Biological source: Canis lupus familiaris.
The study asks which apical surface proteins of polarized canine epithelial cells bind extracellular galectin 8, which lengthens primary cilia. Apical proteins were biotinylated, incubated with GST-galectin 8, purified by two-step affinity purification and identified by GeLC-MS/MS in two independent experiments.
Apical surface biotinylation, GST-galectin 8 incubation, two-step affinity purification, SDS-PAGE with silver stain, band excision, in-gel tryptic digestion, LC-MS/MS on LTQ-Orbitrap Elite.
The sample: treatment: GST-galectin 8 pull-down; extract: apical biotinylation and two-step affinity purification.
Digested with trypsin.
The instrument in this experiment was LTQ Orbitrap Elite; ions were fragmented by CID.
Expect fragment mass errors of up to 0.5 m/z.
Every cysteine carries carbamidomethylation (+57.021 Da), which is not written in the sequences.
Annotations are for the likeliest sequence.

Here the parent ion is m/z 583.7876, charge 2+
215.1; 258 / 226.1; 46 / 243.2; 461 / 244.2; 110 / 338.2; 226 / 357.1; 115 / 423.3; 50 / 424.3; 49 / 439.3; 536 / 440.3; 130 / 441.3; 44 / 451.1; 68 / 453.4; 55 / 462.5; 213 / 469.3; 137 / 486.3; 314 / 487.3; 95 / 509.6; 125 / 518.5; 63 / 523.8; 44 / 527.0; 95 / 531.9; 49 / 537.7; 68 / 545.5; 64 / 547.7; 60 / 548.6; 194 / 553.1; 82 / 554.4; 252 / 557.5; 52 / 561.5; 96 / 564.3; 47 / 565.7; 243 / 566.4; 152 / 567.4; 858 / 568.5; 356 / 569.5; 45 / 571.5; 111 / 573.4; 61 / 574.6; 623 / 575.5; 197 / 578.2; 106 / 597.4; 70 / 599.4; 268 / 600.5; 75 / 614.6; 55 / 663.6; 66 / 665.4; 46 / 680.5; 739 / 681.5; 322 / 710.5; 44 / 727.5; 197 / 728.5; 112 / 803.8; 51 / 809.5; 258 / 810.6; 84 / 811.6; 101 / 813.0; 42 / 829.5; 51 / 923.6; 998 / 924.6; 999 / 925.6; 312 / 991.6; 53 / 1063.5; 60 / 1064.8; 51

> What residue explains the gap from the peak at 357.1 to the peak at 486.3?
The interval measures 129.2 and matches glutamate (E), residue mass 129.0.

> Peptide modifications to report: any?
No, there is none to report.

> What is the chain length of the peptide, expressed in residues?
Residues: 9.

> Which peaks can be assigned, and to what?
- y(2)+ +YR, 338.2
- y(3)+ +D, 453.4
- b(3)+ +LDK, 357.1
- b(4)+ +E, 486.3
- b(5)+ +L, 599.4
- b(7)+ +DD, 829.5
- b(4)-NH3+, 469.3
- b(7)-H2O+, 811.6
- a(5)+, 571.5
- parent-H2O++, 574.6
- b(4)+ isotope, 487.3
- b(5)+ isotope, 600.5

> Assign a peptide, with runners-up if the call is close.
LDKELDDYR
Confidence: 99%

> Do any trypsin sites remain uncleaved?
1, after K3.

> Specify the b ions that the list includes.
b3, b4, b5 and b7.